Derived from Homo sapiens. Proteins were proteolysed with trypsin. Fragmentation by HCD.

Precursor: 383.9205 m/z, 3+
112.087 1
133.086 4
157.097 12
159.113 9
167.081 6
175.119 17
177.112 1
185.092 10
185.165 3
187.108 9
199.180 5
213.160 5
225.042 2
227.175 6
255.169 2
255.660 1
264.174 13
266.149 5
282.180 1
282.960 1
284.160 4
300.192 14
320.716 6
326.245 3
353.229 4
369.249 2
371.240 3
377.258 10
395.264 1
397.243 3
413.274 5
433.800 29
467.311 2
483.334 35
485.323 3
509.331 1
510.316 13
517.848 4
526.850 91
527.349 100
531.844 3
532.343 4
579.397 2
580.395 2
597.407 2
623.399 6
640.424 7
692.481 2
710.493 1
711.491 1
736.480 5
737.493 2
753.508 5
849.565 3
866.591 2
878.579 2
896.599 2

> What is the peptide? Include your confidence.
PSVLLLPVRR
How sure: 99%

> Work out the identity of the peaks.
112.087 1 imm. R-NH3
133.086 4 n/a
157.097 12 a2
159.113 9 internal-SV-CO
167.081 6 b2-H2O
175.119 17 y1
177.112 1 n/a
185.092 10 b2
185.165 3 internal-VL-CO
187.108 9 internal-SV
199.180 5 internal-LL-CO
213.160 5 internal-VL
225.042 2 n/a
227.175 6 internal-LL
255.169 2 n/a
255.660 1 y4-NH3++
264.174 13 y4++
266.149 5 b3-H2O
282.180 1 internal-SVL-H2O
282.960 1 n/a
284.160 4 b3
300.192 14 internal-SVL
320.716 6 y5++
326.245 3 internal-VLL
353.229 4 internal-PVR
369.249 2 a4
371.240 3 n/a
377.258 10 y6++
395.264 1 n/a
397.243 3 b4
413.274 5 internal-SVLL
433.800 29 y7++
467.311 2 n/a
483.334 35 y8++
485.323 3 n/a
509.331 1 y4-H2O
510.316 13 y4-NH3
517.848 4 y9-H2O++
526.850 91 y9++
527.349 100 y9++ 13C
531.844 3 n/a
532.343 4 n/a
579.397 2 n/a
580.395 2 n/a
597.407 2 n/a
623.399 6 y5-NH3
640.424 7 y5
692.481 2 n/a
710.493 1 n/a
711.491 1 n/a
736.480 5 y6-NH3
737.493 2 n/a
753.508 5 y6
849.565 3 y7-NH3
866.591 2 y7
878.579 2 n/a
896.599 2 n/a

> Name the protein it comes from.
NADH dehydrogenase [ubiquinone] iron-sulfur protein 3, mitochondrial (NDUFS3, O75489), residues 27 to 36.

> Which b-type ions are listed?
b2, b3 and b4.

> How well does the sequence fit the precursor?
The error is +0.3 ppm relative to the theoretical m/z of 383.9204.